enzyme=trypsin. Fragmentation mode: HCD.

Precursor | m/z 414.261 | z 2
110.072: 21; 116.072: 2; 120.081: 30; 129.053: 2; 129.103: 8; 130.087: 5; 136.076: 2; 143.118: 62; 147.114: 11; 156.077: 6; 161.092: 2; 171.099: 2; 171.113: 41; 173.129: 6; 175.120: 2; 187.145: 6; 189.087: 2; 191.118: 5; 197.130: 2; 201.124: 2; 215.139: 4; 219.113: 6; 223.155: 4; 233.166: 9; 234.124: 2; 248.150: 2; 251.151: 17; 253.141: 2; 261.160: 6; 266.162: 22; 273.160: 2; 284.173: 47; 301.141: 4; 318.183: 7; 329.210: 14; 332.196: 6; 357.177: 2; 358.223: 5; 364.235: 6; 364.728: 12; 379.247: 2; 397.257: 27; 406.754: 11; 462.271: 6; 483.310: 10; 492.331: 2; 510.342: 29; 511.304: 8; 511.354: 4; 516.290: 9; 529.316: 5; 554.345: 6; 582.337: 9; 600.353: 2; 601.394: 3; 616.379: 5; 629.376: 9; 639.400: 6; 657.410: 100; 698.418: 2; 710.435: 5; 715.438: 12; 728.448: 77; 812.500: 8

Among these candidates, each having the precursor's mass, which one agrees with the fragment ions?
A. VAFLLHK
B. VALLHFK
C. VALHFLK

(A)
Matching b and y ions: 10 for A, 6 for B and 6 for C.

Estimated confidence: confident, 99%
Annotated peaks: imm(H) at 110.072, imm(F) at 120.081, y1-H2O at 129.103, y1-NH3 at 130.087, a2 at 143.118, y1 at 147.114, b2 at 171.113, internal AF-CO at 191.118, internal AF at 219.113, internal LH-CO at 223.155, internal FL-CO at 233.166, internal LH at 251.151, internal FL at 261.160, y2-H2O at 266.162, y2 at 284.173, b3 at 318.183, y5 2+ at 329.210, internal AFL at 332.196, internal LLH at 364.235, y6 2+ at 364.728, y3-H2O at 379.247, y3 at 397.257, y4-H2O at 492.331, y4 at 510.342, internal FLLH at 511.304, y5 at 657.410, y6 at 728.448